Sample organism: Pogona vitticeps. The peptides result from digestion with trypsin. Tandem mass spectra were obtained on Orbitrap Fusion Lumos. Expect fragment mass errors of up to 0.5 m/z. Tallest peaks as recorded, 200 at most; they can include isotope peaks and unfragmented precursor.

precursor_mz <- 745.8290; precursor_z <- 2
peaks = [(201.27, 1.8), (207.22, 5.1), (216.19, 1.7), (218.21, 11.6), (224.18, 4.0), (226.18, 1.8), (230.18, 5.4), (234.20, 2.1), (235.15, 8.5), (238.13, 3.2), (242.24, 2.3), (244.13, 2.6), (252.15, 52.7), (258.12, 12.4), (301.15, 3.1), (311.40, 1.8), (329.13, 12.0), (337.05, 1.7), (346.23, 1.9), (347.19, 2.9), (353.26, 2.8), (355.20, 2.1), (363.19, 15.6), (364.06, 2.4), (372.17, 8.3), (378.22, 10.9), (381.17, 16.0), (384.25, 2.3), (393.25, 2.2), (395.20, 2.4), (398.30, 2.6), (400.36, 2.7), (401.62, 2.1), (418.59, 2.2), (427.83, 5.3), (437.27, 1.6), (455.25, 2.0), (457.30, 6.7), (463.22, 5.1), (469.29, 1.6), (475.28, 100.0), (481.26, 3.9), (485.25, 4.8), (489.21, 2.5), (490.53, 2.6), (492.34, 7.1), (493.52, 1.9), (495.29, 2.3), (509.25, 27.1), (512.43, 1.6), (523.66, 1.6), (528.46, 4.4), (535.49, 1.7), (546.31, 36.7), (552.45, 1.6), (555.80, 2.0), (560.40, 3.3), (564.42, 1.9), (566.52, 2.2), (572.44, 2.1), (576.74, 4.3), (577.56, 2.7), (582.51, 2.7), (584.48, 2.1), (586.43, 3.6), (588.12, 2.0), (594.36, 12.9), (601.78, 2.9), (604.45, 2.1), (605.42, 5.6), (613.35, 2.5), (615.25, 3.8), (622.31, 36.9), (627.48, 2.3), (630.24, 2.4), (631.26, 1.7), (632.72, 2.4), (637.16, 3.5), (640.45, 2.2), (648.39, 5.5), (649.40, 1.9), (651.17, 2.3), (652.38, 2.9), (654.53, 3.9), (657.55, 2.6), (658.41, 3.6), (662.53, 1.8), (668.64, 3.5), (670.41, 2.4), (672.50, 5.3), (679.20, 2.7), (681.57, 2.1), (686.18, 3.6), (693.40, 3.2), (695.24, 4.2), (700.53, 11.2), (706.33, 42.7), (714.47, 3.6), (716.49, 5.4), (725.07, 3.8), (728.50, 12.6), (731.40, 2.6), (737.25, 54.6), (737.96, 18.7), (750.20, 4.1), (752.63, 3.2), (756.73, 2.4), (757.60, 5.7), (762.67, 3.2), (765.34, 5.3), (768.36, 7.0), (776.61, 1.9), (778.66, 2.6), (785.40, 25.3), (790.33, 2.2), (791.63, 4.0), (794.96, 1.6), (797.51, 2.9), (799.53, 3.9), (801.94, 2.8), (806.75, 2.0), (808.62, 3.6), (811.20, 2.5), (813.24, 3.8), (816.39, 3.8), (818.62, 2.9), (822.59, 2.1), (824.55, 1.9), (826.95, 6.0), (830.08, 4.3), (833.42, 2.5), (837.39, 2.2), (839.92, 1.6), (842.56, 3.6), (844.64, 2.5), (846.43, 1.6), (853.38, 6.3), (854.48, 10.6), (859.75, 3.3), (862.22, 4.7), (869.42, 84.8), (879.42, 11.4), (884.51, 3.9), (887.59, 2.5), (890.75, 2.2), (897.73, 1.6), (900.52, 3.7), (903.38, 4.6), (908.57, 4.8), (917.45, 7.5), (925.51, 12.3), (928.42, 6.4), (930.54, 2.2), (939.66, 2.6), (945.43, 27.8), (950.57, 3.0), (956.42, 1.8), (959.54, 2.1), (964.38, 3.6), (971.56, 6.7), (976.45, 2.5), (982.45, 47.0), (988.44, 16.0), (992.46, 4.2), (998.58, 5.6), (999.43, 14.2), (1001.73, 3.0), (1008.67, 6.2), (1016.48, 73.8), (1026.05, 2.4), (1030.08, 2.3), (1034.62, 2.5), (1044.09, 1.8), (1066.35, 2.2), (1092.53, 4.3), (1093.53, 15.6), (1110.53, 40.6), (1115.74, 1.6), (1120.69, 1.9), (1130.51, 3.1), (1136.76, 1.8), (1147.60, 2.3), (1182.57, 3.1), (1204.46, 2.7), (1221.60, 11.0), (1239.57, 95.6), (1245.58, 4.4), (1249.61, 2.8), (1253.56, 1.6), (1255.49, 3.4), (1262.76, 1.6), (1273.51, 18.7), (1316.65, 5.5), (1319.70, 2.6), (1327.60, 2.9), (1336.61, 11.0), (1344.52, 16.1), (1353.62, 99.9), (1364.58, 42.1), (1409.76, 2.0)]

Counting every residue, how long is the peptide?
It has 12 residues.

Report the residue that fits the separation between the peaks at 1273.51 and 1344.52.
Gap: 71.01 | Match: alanine (A) | Residue mass: 71.04

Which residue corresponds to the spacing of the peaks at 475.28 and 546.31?
A difference of 71.03 is observed; it matches alanine (A), residue mass 71.04.

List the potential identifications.
- HNEQIYC[Carbamidomethyl]APC[Carbamidomethyl]AK 0.99

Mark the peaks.
y2	218.21
y3	378.22
y4	475.28
y5	546.31
y6	706.33
y7	869.42
y8	982.45
y9	1110.53
y10	1239.57
y11	1353.62
b2	252.15
b3	381.17
b4	509.25
b5	622.31
b6	785.40
b7	945.43
b8	1016.48
b10	1273.51
b11	1344.52
y9-17	1093.53
y10-18	1221.60
y11-17	1336.61
b2-18	234.20
b2-17	235.15
b3-18	363.19
b6-17	768.36
b7-17	928.42
b8-17	999.43
b10-18	1255.49
a2	224.18
a3	353.26
a4	481.26
a5	594.36
a8	988.44
p-18(2+)	737.25

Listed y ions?
y2, y3, y4, y5, y6, y7, y8, y9, y10 and y11.